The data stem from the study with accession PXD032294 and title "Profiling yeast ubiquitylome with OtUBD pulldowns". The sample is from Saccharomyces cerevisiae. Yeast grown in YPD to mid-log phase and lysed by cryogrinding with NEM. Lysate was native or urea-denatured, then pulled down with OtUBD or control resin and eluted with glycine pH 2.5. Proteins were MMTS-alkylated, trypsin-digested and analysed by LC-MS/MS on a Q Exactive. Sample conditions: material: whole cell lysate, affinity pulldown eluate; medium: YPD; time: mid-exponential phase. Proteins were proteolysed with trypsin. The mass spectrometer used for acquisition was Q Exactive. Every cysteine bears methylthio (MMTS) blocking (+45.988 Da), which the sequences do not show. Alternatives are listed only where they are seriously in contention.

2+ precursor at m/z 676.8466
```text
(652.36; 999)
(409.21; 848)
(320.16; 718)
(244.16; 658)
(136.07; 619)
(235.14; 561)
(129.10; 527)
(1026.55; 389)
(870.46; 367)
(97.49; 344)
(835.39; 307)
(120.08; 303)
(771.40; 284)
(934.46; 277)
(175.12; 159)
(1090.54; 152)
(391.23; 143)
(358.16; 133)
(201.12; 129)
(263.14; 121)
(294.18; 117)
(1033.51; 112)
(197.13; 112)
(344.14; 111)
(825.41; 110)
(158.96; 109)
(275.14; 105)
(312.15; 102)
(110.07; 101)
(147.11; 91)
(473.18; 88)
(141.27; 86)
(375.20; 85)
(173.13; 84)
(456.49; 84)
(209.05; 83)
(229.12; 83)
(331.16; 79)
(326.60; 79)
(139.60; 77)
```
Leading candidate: VYGVVEM[Oxidation]ALAER
Match confidence: 99%
Modifications: oxidation on M7
Monoisotopic mass: 1351.6806 Da
Precursor mass error: -1.4 ppm
Intensity explained: 42%
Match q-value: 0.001
Source protein: Transcriptional regulator URE2 (URE2, P23202)
Neutral mass: 1351.679 Da
Order not fixed by the main ion series: V1-Y2, E6-L9, A10-E11
Fragment matches:
136.07 immonium Y
175.12 y1
235.14 a2
263.14 b2
320.16 b3
375.20 y3
771.40 y7-CH4SO
835.39 y7
870.46 y8-CH4SO
934.46 y8
1026.55 y10-CH4SO
1033.51 y9
1090.54 y10